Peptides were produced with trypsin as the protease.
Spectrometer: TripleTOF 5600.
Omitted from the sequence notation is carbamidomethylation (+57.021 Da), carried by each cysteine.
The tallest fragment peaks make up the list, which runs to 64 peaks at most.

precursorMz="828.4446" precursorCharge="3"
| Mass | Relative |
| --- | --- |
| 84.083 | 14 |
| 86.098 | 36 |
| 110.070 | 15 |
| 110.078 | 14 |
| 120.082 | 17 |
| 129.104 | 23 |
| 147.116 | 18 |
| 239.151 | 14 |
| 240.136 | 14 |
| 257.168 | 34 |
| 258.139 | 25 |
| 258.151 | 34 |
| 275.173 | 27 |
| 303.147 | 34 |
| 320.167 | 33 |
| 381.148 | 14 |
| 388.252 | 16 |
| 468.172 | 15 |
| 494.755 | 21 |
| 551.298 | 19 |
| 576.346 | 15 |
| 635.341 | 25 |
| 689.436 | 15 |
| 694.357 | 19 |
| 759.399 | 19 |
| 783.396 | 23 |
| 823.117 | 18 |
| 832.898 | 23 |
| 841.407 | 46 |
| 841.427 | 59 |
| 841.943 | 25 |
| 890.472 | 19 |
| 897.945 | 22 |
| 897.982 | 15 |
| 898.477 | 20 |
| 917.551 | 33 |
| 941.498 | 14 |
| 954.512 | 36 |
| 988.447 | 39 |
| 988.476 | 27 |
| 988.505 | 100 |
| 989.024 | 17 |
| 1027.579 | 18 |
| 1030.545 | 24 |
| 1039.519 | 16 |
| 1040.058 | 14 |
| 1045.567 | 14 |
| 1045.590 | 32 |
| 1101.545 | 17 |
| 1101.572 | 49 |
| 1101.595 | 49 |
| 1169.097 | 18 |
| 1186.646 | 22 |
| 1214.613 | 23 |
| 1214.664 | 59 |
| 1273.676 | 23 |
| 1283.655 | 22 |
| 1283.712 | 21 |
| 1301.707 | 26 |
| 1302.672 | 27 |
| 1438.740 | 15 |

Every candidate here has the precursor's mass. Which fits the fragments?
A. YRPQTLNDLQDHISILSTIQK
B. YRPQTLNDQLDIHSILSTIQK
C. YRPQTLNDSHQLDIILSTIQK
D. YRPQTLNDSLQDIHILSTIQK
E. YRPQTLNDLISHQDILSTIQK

YRPQTLNDLISHQDILSTIQK, listed as E.

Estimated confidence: 99%
Fragment annotation: 275.173 y2; 388.252 y3; 576.346 y5; 1045.590 y9; 635.341 y11++; 320.167 b2; 988.476 b8; 494.755 b8++; 1101.572 b9; 551.298 b9++; 1214.664 b10; 1301.707 b11; 1438.740 b12; 841.427 b14++; 897.945 b15++; 954.512 b16++; 1169.097 b20++; 129.104 y1-H2O; 1027.579 y9-H2O; 303.147 b2-NH3; 1283.655 b11-H2O; 832.898 b14-NH3++; 989.024 b17-H2O++; 1039.519 b18-H2O++; 86.098 imm L/I; 110.070 imm H